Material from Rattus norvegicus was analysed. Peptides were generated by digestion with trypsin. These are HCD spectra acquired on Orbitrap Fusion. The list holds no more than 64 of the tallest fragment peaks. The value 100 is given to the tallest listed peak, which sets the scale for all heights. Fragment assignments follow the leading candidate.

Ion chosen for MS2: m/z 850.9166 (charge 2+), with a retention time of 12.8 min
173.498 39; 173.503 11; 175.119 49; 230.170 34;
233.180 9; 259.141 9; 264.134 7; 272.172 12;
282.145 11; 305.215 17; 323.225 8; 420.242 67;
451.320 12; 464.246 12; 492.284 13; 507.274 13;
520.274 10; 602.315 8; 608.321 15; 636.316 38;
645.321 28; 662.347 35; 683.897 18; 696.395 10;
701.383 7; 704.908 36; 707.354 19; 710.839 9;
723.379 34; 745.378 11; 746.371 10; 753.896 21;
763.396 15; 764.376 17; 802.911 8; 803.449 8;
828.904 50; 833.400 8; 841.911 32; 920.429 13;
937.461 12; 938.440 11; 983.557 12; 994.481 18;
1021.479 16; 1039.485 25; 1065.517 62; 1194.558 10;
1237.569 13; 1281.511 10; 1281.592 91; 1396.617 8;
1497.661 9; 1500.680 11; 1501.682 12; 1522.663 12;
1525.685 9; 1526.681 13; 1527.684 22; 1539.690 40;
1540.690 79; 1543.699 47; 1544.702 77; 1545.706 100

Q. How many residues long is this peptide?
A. Peptide length = 14 residues.

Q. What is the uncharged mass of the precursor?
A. Take the m/z, subtract 1.00728, multiply what remains by 2, and you get 1699.819 Da.

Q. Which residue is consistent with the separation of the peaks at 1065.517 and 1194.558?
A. Taking the difference yields 129.041, in agreement with glutamate (E), residue mass 129.043.

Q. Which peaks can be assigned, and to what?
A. {"y1 +R": 175.119, "y4 +TST": 464.246, "y6 +PT": 662.347, "y7 +T": 763.396, "y9 +SS": 937.461, "y10 +G": 994.481, "y11 +A": 1065.517, "y12 +E": 1194.558, "y13 +S": 1281.592, "b1 +(tmtpro)-D": 420.242, "b2 +S": 507.274, "b3 +E": 636.316, "b4 +A": 707.354, "b5 +G": 764.376, "b7 +SS": 938.440, "b8 +T": 1039.485, "y2-NH3": 259.141, "y6-NH3": 645.321, "y7-H2O": 745.378, "b5-H2O": 746.371, "b6-H2O": 833.400, "b7-H2O": 920.429, "b8-H2O": 1021.479, "a3": 608.321, "prec-H2O++": 841.911, "cleaved tag": 305.215}

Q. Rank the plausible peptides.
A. (tmtpro)-DSEAGSSTPTTSTR 0.99

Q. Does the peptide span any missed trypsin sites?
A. None.

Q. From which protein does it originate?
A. SWI/SNF-related matrix-associated actin-dependent regulator of chromatin subfamily A member 4 (Smarca4, Q8K1P7), residues 1383 to 1396.